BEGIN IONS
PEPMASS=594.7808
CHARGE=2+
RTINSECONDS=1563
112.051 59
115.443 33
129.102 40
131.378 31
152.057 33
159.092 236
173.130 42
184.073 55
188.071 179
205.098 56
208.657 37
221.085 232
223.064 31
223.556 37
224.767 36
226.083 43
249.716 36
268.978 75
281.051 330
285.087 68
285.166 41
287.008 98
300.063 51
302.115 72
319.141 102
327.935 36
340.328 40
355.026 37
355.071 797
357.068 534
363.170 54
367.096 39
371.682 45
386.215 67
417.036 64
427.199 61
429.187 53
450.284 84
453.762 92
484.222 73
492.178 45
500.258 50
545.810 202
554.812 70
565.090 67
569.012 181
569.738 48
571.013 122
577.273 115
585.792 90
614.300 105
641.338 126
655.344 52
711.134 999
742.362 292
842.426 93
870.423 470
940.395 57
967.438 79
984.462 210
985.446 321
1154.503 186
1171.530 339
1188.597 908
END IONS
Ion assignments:
y1: 205.098
y2: 319.141
b2: 285.166
b3: 386.215
b4: 500.258
b5: 614.300
b6: 742.362
b6++: 371.682
b7: 870.423
b8: 984.462
y2-NH3: 302.115
y3-H2O: 429.187
b6-NH3++: 363.170
b7-NH3++: 427.199
b8-NH3: 967.438
b8-NH3++: 484.222
a7: 842.426
immonium W: 159.092
Possible peptides:
- RQTNNQQNW - confident
Modified residues: none | Chemical formula: C48H73N19O17 | Calculated monoisotopic mass: 1187.5432 Da | Mass error: +3.2 ppm | Bonds covered: 7 of 8 | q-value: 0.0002 | Organism: Homo sapiens | Measured neutral mass: 1187.547 Da | Order not shown by the fragments: R1-Q2

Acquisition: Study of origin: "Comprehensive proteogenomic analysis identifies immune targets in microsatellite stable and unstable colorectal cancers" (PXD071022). Species sampled: Homo sapiens. Sample conditions: material: primary tumor tissue (colon); clinical group: gastrointestinal stromal tumor; extract: HLA class I peptides (W6/32 immunoprecipitation). Measurement was carried out with no protease digestion. Acquisition was done on Orbitrap Ascend.